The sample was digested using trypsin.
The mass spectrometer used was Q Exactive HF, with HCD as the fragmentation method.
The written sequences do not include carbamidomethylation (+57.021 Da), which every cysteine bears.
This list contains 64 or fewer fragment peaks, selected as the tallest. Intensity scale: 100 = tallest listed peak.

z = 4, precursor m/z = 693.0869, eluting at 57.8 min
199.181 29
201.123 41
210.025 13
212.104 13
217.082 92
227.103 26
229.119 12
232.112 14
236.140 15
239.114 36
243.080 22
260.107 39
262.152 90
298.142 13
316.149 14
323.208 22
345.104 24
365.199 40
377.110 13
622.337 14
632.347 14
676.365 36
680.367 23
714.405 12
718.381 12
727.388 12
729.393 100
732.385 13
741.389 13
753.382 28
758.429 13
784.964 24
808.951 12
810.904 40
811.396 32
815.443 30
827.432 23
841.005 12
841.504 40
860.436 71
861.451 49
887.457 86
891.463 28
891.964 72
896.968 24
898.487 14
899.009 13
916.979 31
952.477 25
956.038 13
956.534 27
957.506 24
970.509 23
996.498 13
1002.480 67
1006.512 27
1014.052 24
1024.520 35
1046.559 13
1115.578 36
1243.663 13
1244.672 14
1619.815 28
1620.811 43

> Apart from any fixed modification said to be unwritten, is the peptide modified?
Modifications to report: none.

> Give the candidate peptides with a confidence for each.
1. VCSEVFGSAIVDFDKIDSAPEEKAR (99%)

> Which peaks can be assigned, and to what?
  232.112 a2
  260.107 b2
  298.142 internal APE
  316.149 internal SEV
  365.199 y6++
  377.110 internal CSE
  622.337 y11++
  632.347 y5
  729.393 y6
  732.385 y20+++
  753.382 y13++
  810.904 y14++
  860.436 y15++
  887.457 y8
  916.979 y16++
  952.477 y17++
  1002.480 y9
  1024.520 y19++
  1115.578 y10
  1243.663 y11
  1244.672 y11 isotope
  1620.811 y14

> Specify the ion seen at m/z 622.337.
The ion y11++ accounts for m/z 622.337: the last 11 residues (KIDSAPEEKAR), charge 2+.